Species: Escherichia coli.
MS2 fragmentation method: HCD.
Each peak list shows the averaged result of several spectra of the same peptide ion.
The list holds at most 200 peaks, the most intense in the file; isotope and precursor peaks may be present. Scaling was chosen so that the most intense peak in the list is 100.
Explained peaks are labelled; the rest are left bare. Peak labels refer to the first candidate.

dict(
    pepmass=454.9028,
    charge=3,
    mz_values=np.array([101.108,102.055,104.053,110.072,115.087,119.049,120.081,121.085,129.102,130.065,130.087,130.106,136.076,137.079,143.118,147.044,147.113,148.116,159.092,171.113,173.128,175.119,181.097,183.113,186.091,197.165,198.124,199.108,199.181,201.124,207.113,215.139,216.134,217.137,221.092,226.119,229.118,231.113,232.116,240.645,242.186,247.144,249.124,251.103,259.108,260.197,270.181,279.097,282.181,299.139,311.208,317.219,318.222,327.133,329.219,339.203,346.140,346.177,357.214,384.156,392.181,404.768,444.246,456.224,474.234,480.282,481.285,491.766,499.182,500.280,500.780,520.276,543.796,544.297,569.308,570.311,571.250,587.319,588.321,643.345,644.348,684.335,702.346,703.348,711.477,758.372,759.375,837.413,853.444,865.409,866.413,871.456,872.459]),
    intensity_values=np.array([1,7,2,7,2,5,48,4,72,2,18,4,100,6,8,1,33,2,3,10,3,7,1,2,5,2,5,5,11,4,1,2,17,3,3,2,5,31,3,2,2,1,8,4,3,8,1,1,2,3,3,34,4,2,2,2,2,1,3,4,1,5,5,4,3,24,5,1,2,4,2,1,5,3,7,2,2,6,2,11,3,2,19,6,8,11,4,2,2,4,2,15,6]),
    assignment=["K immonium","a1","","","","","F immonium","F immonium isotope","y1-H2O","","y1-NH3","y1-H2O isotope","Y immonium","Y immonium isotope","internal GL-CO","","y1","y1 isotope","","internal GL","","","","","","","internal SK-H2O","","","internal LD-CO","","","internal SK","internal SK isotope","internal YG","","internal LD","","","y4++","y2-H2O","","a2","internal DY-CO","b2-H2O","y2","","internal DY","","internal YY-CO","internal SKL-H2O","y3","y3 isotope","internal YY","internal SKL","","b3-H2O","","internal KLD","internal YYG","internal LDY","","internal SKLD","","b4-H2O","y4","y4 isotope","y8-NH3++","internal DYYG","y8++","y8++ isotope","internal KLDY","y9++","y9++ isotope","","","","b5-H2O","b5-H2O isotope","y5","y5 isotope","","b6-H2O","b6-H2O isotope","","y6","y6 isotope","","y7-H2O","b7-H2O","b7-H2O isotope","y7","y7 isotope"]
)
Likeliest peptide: EFSKLDYYGLK
ID confidence: high
Theoretical neutral mass: 1361.6867 Da
Share of listed intensity explained: 81%
Cleavages seen: 9 of 10
Protein: Catalase-peroxidase (katG, P13029)
Position in protein: 65-75
Taxon: Escherichia coli